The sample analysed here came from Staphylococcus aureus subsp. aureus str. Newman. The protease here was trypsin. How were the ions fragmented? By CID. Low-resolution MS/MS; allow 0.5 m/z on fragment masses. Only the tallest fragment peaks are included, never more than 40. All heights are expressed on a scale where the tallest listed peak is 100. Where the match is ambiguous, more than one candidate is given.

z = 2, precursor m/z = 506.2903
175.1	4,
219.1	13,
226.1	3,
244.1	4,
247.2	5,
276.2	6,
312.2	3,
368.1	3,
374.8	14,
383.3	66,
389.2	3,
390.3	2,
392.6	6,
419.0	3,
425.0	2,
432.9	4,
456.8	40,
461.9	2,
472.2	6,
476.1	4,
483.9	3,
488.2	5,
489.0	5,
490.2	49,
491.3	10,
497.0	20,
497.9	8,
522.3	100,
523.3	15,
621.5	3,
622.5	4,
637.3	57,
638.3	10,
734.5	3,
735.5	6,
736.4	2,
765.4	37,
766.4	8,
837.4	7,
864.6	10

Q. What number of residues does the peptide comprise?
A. It has 8 residues.

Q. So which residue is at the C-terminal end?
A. Arginine, i.e. R.

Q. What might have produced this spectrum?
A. VFKDPIHR (99%)

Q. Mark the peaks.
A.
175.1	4 y(1),
219.1	13 a(2),
226.1	3 unknown,
244.1	4 unknown,
247.2	5 b(2),
276.2	6 unknown,
312.2	3 y(2),
368.1	3 unknown,
374.8	14 unknown,
383.3	66 y(6)^2,
389.2	3 unknown,
390.3	2 unknown,
392.6	6 unknown,
419.0	3 unknown,
425.0	2 unknown,
432.9	4 unknown,
456.8	40 y(7)^2,
461.9	2 unknown,
472.2	6 b(4)-H2O,
476.1	4 unknown,
483.9	3 unknown,
488.2	5 unknown,
489.0	5 unknown,
490.2	49 b(4),
491.3	10 b(4) iso1,
497.0	20 p-H2O^2,
497.9	8 unknown,
522.3	100 y(4),
523.3	15 y(4) iso1,
621.5	3 unknown,
622.5	4 unknown,
637.3	57 y(5),
638.3	10 y(5) iso1,
734.5	3 unknown,
735.5	6 unknown,
736.4	2 unknown,
765.4	37 y(6),
766.4	8 y(6) iso1,
837.4	7 b(7),
864.6	10 unknown

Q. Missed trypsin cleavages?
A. Yes: after K3 (1 in all).

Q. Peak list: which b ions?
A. b2, b4 and b7.

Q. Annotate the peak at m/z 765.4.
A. m/z 765.4 is assigned as y(6), that is, the last 6 residues (KDPIHR), charge 1+.